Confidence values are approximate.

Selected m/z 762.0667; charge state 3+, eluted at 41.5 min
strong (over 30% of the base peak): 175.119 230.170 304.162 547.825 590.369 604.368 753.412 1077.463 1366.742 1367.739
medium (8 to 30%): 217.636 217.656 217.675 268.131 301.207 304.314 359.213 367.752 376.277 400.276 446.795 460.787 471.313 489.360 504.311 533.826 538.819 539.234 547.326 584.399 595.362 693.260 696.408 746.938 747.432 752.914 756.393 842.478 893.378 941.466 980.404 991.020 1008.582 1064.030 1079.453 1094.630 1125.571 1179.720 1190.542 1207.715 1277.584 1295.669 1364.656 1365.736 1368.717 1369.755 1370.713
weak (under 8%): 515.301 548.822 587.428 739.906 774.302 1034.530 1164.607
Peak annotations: 1077.46 y9; 304.16 y2; 604.37 b6++; 547.83 b5++; 230.17 intact tag; 175.12 y1; 504.31 b4++; 1207.72 b6; 460.79 b3++; 980.40 y8; 991.02 b13++; 1094.63 b5; 539.23 y9++; 693.26 y5; 595.36 b6-H2O++; 893.38 y7; 756.39 precursor-NH3+++; 746.94 b9++; 538.82 b5-H2O++; 367.75 b2++; 696.41 b8++; 1190.54 y10; 1277.58 y11; 587.43 b1
Peptide candidates: {"(tmt)-K(tmt)FWSSLPSTVC(cam)NDER": "secure, 99%"}
Mods: a TMT 6/10/11-plex tag on the N-terminus, a TMT 6/10/11-plex tag on K1 and carbamidomethylation on C11
Formula: C95[13C]8H160N24[15N]2O30S
Calculated monoisotopic mass: 2283.1723 Da
Intensity explained: 54%
Backbone bonds with an ion: 12 of 14
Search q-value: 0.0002
Protein match: Glypican 4 (Gpc4, Q642B0)
Location: 398-412
Protein's organism: Rattus norvegicus
Observed mass: 2283.178 Da
Residues the ladder does not order: C11-D13
Looks chimeric with: (tmt)-AVAIEEFC(cam)K(tmt) [z=2] - 376.28 y1; 400.28 b2; 471.31 b3; 584.40 b4; 842.48 b6; 941.47 y5

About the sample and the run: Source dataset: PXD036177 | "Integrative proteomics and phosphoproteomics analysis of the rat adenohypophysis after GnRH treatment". Source species: Rattus norvegicus. Sample details: material: adenohypophysis; multiplexed conditions: negative control and GnRH (gonadorelin) treated. The proteins were cleaved with trypsin. Run on Q Exactive HF, fragmented with HCD.